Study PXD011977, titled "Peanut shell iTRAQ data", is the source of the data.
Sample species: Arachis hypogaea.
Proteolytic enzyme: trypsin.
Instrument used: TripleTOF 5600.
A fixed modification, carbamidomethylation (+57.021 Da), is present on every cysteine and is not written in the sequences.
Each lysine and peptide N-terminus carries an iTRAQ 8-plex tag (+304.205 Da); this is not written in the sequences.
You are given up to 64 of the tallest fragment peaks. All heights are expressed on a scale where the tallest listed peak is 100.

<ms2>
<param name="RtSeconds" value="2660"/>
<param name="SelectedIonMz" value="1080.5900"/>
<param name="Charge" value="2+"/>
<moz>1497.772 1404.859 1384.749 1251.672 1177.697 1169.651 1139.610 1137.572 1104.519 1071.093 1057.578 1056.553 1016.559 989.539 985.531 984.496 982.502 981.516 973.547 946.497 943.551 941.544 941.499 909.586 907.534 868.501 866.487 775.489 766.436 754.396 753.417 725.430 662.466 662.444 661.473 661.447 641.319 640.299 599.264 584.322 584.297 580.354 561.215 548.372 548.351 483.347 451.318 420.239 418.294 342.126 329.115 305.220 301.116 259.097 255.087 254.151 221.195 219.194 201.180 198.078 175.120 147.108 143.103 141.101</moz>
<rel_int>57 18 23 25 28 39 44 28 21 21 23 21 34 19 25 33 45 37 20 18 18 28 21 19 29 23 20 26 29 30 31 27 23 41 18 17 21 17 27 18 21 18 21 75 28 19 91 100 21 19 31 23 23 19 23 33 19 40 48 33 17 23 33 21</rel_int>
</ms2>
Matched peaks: y1 (451.318) | y2 (580.354) | y7 (985.531) | y8 (1056.553) | y9 (1169.651) | b1 (420.239)
Potential peptides:
1. DQVCALLAGGGYAEK | 0.60